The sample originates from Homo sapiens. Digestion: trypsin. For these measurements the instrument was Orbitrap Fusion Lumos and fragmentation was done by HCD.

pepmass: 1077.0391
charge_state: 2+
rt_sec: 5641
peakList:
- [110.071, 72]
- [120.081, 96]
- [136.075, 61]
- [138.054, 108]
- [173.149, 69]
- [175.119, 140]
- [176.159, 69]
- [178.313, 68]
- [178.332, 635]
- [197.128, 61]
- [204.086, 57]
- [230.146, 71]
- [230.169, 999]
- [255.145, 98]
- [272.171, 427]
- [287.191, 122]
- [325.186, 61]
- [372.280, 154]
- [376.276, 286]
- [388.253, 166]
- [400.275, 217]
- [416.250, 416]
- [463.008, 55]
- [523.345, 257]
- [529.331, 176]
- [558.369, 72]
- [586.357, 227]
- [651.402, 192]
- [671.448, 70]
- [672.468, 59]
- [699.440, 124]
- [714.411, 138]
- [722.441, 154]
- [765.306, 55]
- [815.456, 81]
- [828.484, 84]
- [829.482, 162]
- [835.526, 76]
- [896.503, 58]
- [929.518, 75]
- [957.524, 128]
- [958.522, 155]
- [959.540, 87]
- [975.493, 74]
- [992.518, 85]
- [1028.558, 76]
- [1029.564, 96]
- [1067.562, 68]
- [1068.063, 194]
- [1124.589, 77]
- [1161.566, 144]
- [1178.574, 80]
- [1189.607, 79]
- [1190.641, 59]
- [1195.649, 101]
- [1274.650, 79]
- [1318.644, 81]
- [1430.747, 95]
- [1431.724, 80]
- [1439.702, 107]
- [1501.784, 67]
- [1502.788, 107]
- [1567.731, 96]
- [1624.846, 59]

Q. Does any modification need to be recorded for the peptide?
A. Yes, report a TMT 6/10/11-plex tag on the N-terminus and carbamidomethylation on C6.

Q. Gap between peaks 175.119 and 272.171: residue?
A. The difference is 97.052, which corresponds to proline (P), residue mass 97.053.

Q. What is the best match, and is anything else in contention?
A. [+229.1629]-GLWQTC[+57.0215]GELMFSLEPR
Conf.: 0.99

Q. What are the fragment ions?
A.
230.17 cleaved tag
272.17 y2
586.36 b3
400.28 b2
372.28 a2
1161.57 b8
175.12 y1
714.41 b4
287.19 b1
255.15 y2-NH3
120.08 imm F
1567.73 y13
992.52 y8
815.46 b5
1178.57 y10
1274.65 b9
975.49 b6
558.37 a3
Probably co-isolated: [+229.1629]-WLGLEEAC[+57.0215]QLAQFK[+229.1629]/2 at m/z 1076.09, with y1 376.28, y2 523.35, b2 529.33, y3 651.40, b4 699.44, y4 722.44, b5 828.48, y5 835.53, b6 957.52, b7 1028.56